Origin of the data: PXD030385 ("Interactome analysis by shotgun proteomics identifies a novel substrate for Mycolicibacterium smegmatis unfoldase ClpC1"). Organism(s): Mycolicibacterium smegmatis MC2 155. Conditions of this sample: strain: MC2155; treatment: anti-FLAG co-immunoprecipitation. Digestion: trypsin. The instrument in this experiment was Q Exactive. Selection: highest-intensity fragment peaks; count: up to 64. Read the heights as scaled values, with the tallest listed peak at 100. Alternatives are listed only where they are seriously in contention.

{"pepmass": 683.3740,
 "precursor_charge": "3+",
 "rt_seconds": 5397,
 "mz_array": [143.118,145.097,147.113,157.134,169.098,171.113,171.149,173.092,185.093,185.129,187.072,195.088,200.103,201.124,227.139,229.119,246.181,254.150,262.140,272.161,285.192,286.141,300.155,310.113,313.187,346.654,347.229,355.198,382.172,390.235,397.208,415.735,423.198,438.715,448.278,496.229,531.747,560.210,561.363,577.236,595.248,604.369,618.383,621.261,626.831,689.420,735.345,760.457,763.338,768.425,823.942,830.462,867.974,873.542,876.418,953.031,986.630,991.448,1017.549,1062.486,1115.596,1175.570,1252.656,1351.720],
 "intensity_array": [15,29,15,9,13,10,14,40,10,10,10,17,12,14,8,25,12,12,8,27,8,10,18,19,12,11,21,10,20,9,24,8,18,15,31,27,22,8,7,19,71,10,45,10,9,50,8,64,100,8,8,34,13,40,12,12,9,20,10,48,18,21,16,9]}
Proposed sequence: GHDLGDPAIDALLAAGITTVK - confident
Mods: none
Formula: C90H150N24O30
Precursor error: +2.5 ppm
Protein match: DNA-directed RNA polymerase subunit beta' (rpoC, A0QS66)
Species: Mycolicibacterium smegmatis
Observed mass: 2047.100 Da
Residues whose order the peaks leave open: G1-H2, G5-D6
Identified fragments: [(143.118, "int(LG-CO)"), (147.113, "y1+"), (157.134, "int(AI-CO)"), (169.098, "int(PA)"), (171.113, "int(LG)"), (185.129, "int(AI)"), (187.072, "int(DA)"), (195.088, "b2+"), (200.103, "int(AAG)"), (201.124, "int(TV)"), (229.119, "int(DL)"), (246.181, "y2+"), (254.150, "int(GIT-H2O)"), (272.161, "int(GIT)"), (286.141, "int(DLG)"), (300.155, "int(AID)"), (310.113, "b3+"), (313.187, "int(LAAG)"), (346.654, "b7++"), (347.229, "y3+"), (382.172, "b8++"), (397.208, "int(DPAI)"), (423.198, "b4+"), (438.715, "b9++"), (448.278, "y4+"), (496.229, "b10++"), (531.747, "b11++"), (561.363, "y5+"), (577.236, "b6-H2O+"), (595.248, "b6+"), (618.383, "y6+"), (689.420, "y7+"), (735.345, "a8+"), (760.457, "y8+"), (763.338, "b8+"), (873.542, "y9+"), (876.418, "b9+"), (986.630, "y10+"), (991.448, "b10+"), (1062.486, "b11+"), (1175.570, "b12+")]